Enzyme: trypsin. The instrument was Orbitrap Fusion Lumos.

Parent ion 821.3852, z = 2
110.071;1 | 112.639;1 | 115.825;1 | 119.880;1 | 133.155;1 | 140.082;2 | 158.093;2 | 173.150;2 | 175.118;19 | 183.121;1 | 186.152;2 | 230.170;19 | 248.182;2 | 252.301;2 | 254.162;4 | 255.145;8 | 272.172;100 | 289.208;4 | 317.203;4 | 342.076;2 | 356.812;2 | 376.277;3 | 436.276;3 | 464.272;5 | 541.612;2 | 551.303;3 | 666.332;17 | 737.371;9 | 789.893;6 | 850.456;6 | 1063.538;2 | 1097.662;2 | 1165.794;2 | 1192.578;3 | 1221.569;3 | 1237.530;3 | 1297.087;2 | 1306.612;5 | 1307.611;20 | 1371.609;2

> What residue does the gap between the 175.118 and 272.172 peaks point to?
Spacing 97.054 -> proline (P), residue mass 97.053.

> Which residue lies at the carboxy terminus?
It is arginine (R).

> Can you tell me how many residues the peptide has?
12 residues.

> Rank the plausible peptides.
[TMT6plex]-SFSDALM[Oxidation]EEDPR
Est. probability: 99%

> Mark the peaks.
175.118,y1 +R
272.172,y2 +P
317.203,b1 +[TMT6plex]-S
464.272,b2 +F
551.303,b3 +S
666.332,b4 +D
737.371,b5 +A
850.456,b6 +L
158.093,y1-NH3
254.162,y2-H2O
255.145,y2-NH3
1306.612,b10-CH4SO
289.208,a1
436.276,a2
230.170,whole tag

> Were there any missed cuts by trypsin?
None were missed.

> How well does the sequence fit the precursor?
Calculated m/z: 821.3850; error: +0.2 ppm.

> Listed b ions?
b1, b2, b3, b4, b5 and b6.